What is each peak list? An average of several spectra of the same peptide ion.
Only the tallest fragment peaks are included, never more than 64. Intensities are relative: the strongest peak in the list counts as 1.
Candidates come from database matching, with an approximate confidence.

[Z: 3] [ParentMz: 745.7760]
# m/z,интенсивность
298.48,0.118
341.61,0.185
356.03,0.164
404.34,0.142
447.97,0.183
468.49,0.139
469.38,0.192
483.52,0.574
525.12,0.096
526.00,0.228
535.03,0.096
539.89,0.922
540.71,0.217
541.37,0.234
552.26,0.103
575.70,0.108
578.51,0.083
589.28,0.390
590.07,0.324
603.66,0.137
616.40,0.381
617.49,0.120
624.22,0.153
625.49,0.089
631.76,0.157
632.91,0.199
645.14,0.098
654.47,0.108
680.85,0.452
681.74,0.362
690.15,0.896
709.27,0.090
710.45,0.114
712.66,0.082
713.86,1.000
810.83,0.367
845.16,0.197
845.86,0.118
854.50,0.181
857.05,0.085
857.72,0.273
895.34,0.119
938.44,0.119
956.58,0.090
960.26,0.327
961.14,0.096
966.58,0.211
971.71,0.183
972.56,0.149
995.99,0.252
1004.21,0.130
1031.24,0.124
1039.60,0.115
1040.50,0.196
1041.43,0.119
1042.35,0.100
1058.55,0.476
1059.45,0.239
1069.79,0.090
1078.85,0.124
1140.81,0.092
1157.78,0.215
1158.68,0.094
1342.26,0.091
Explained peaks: 616.40 (y6), 857.72 (y8), 971.71 (y9), 1058.55 (y10), 1157.78 (y11), 710.45 (b4), 356.03 (b4++), 404.34 (b5++), 447.97 (b6++), 483.52 (b7++), 1078.85 (b8), 539.89 (b8++), 589.28 (b9++), 632.91 (b10++), 690.15 (b11++), 810.83 (b13++), 960.26 (b16++), 995.99 (b17++), 1031.24 (b18++), 680.85 (b11-H2O++), 845.16 (b14-H2O++), 617.49 (y6 13C), 1059.45 (y10 13C), 1158.68 (y11 13C)
Peptide call: [TMT6plex]-RNPLPSALVSNLQSVLAAR
P(correct): 0.99
Chemical formula: C95[13C]4H172N29[15N]O28
Calculated mass: 2234.3062 Da
Share of listed intensity explained: 53%
Bonds covered: 12 of 18

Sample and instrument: Species: Zea mays. The fragments were produced by CID. Fragment tolerance: 0.5 m/z.